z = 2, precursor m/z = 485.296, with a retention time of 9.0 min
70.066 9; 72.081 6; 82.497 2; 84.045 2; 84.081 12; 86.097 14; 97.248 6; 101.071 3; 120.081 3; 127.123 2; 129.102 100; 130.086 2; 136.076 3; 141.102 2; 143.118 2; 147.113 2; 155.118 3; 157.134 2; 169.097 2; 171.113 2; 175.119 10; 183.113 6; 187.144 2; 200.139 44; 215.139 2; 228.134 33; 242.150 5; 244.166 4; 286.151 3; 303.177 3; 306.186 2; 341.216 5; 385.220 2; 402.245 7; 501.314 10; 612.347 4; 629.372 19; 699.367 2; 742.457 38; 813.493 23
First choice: [Carbamidomethyl]-VALQVVQR
Match confidence: 85%
Lower-ranked matches: nothing close
PTMs: carbamidomethylation on the N-terminus | Matched intensity: 82% | Bonds covered: 7 of 7 | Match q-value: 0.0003 | Stretches of unproven order: none
Fragment ions:
- 72.081: imm(V)
- 84.045: imm(Q-NH3)
- 86.097: imm(L/I)
- 101.071: imm(Q)
- 129.102: a1
- 175.119: y1
- 200.139: a2
- 228.134: b2
- 242.150: LQ internal
- 286.151: y2-NH3
- 303.177: y2
- 341.216: b3
- 385.220: y3-NH3
- 402.245: y3
- 501.314: y4
- 612.347: y5-NH3
- 629.372: y5
- 742.457: y6
- 813.493: y7

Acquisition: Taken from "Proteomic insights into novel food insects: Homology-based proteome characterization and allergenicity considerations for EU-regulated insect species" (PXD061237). Sample details: material: dried whole insect powder. The proteins underwent trypsin digestion. Measured on Q Exactive HF.